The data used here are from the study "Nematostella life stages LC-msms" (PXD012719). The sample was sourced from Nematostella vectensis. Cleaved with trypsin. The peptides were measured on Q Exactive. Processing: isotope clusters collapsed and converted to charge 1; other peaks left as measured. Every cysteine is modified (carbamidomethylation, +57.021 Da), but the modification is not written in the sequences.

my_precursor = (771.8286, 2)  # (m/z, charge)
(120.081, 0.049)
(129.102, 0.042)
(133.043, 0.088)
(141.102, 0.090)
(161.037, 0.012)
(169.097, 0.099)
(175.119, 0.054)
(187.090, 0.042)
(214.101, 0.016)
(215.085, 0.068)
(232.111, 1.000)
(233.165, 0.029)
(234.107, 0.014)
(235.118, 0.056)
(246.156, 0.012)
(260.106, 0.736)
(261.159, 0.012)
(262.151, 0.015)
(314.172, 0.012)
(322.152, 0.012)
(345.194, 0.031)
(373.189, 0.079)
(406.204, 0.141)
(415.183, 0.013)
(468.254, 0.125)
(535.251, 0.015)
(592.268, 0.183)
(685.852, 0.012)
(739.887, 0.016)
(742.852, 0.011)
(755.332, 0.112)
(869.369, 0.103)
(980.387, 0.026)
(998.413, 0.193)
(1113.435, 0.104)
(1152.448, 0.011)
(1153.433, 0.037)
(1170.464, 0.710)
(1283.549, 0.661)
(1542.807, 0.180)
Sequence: CVIGDENYGEGSSR (confidence 99%)
Molecular formula: C61H95N19O26S; Mass error: +0.7 ppm; Cleavages seen: 11 of 13; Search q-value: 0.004; Protein: aconitate hydratase (NEMVEDRAFT_v1g179073, A7RKR4); Residues: 561-574; Precursor neutral mass: 1541.643 Da; Order not shown by the fragments: C1-V2, G11-S12
Peak annotations:
133.043 a1
175.119 y1
232.111 a2
260.106 b2
262.151 y2
345.194 a3
373.189 b3
406.204 y4
415.183 int(IGDE)
535.251 y5
592.268 y6
755.332 y7
869.369 y8
998.413 y9
1113.435 y10
1152.448 y11-H2O
1153.433 y11-NH3
1170.464 y11
1283.549 y12